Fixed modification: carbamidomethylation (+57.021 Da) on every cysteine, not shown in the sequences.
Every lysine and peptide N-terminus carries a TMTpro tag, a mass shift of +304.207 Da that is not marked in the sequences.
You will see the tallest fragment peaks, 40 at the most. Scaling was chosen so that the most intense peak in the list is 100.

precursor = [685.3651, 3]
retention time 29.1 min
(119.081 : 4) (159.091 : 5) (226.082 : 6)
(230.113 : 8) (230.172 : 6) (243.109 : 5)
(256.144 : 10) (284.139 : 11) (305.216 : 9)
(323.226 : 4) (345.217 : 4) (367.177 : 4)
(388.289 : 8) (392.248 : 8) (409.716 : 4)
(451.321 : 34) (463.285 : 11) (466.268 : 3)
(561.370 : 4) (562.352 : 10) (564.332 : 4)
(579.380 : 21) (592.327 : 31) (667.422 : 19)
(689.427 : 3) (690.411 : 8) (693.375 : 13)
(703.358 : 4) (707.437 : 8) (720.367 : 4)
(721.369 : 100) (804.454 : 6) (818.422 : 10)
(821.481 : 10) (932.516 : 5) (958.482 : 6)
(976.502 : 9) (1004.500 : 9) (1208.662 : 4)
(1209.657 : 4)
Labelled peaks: 721.369 is b4 | 451.321 is y1 | 592.327 is b3 | 579.380 is y2 | 693.375 is a4 | 463.285 is b2 | 284.139 is internal PW | 562.352 is y2-NH3 | 256.144 is internal PW-CO | 818.422 is b5 | 821.481 is y4 | 976.502 is a6 | 305.216 is whole tag | 1004.500 is b6 | 690.411 is y3-NH3 | 707.437 is y3 | 392.248 is b1 | 230.113 is internal TQ | 804.454 is y4-NH3 | 243.109 is internal QN | 159.091 is imm W | 932.516 is y5-NH3 | 703.358 is b4-H2O | 564.332 is a3 | 561.370 is y2-H2O | 689.427 is y3-H2O
Interpretation: SAEEPWTQNQQK (99%)
PTMs: only the fixed ones
Formula: C77[13C]14H142N20[15N]4O29
Theoretical neutral mass: 2053.0726 Da
Protein's organism: Homo sapiens

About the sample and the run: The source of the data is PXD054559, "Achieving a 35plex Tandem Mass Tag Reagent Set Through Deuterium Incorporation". Material from Homo sapiens was analysed. Cell lysis in 8 M urea/EPPS, reduction (TCEP), alkylation (iodoacetamide), chloroform-methanol precipitation, Lys-C/trypsin digestion, TMTpro/TMTproD labelling with bridge channel, pooling, Sep-Pak desalting; Orbitrap Exploris 480 / Eclipse LC-MS/MS. Conditions of this sample: material: cells. Protein cleavage by trypsin. These are HCD spectra.